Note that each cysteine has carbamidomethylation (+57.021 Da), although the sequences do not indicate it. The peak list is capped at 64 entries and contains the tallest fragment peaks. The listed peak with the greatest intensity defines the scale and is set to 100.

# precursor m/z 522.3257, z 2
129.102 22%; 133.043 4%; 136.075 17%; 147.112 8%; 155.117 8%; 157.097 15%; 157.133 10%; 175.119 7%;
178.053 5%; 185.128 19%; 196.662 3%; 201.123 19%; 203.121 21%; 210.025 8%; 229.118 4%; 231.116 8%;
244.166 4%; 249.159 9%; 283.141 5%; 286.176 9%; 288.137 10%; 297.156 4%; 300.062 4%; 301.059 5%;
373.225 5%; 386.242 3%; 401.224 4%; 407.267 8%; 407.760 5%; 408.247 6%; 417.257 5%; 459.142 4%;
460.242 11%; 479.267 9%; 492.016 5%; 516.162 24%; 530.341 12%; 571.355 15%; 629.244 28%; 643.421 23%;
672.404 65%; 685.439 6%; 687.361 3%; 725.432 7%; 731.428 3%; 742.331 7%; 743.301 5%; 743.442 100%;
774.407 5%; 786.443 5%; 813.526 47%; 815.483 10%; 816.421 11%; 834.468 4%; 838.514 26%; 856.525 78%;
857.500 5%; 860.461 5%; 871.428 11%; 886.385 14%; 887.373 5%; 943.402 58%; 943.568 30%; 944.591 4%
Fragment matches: 147.112 (y1), 417.257 (y3), 530.341 (y4), 643.421 (y5), 813.526 (y7), 407.267 (y7++), 231.116 (b2), 288.137 (b3), 401.224 (b4), 129.102 (y1-H2O), 203.121 (a2), 373.225 (a4)
Best candidate: VMGILINRK
Assignment confidence: fairly high
Chemical formula: C46H86N14O11S
Monoisotopic mass: 1042.6321 Da
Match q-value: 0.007
Source protein: Serine/threonine-protein phosphatase 6 regulatory subunit 1 (Ppp6r1, Q7TSI3)

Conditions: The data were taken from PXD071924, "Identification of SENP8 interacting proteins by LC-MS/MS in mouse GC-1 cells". Sample: Mus musculus. Conditions of this sample: strain: GC-1 spermatogonial cell line; material: cell lysate; extract: anti-Flag immunoprecipitation, in-gel digest. Protein cleavage by trypsin. These spectra were measured on Orbitrap Fusion Lumos. The peak lists were processed by MaxQuant, which moves fragments of known charge to their 1+ m/z.